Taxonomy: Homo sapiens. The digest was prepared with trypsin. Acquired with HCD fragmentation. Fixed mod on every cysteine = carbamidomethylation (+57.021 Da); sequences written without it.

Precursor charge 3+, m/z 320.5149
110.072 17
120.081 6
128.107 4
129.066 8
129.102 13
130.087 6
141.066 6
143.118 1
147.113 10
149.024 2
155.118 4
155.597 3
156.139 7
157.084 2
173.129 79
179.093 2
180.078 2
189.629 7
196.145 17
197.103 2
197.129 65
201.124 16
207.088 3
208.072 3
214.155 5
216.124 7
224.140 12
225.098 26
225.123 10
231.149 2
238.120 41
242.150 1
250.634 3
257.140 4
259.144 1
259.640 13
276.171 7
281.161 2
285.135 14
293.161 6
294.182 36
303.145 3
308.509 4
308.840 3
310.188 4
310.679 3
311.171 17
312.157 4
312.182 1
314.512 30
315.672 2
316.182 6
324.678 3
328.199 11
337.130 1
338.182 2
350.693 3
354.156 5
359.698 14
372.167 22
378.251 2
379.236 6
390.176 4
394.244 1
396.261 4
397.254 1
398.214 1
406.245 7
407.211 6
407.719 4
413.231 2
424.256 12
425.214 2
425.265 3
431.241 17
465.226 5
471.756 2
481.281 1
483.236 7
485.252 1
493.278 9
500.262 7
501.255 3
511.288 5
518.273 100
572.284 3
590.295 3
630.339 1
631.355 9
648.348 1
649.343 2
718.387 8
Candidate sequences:
#1 QLSISHFK	99%
Mods: none | Cleavages seen: 6 of 7 | Organism: Homo sapiens | Residues the ladder does not order: Q1-L2
Marked peaks: 110.072: H immonium, 120.081: F immonium, 129.102: y1-H2O, 130.087: y1-NH3, 147.113: y1, 173.129: LS-CO internal, 197.103: SH-CO internal, 201.124: LS internal, 207.088: SH-H2O internal, 214.155: a2, 216.124: y3++, 224.140: b2-H2O, 225.098: SH internal, 225.123: b2-NH3, 242.150: b2, 250.634: y4-H2O++, 257.140: HF-CO internal, 259.640: y4++, 276.171: y2-H2O, 285.135: HF internal, 294.182: y2, 311.171: b3-H2O, 312.157: b3-NH3, 314.512: parent-H2O+++, 316.182: y5++, 324.678: b6-H2O++, 338.182: ISH internal, 350.693: y6-H2O++, 354.156: SHF-H2O internal, 359.698: y6++, 372.167: SHF internal, 398.214: b7-H2O++, 413.231: y3-H2O, 424.256: b4-H2O, 425.214: SISH internal, 431.241: y3, 485.252: ISHF internal, 500.262: y4-H2O, 511.288: b5-H2O, 518.273: y4, 631.355: y5, 648.348: b6-H2O, 718.387: y6